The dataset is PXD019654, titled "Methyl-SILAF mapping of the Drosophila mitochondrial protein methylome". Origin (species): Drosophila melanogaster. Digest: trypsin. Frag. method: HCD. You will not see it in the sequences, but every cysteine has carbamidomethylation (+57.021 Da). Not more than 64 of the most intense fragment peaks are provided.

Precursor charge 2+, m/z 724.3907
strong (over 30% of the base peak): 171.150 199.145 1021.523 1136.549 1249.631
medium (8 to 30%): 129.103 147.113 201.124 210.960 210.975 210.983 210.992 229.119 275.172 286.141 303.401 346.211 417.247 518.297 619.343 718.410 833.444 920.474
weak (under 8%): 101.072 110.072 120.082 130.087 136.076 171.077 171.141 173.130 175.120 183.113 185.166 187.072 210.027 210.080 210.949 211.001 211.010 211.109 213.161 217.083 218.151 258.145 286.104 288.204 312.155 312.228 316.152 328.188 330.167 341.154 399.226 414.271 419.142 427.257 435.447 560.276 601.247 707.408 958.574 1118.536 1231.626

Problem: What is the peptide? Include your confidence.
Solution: VVIDTSDVTTAAGAK
How sure: 0.99

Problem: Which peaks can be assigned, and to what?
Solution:
129.103: y1-H2O
130.087: y1-NH3
147.113: y1
171.150: a2
185.166: VI-CO internal
199.145: b2
201.124: y2-NH3
213.161: VI internal
217.083: DT internal
218.151: y2
229.119: ID internal
258.145: y3-NH3
275.172: y3
312.155: IDT-H2O internal
312.228: b3
316.152: DVT internal
328.188: VID internal
330.167: IDT internal
346.211: y4
417.247: y5
419.142: DTSD internal
427.257: b4
518.297: y6
619.343: y7
718.410: y8
833.444: y9
920.474: y10
1021.523: y11
1118.536: y12-H2O
1136.549: y12
1231.626: y13-H2O
1249.631: y13

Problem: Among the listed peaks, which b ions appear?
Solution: b2, b3 and b4.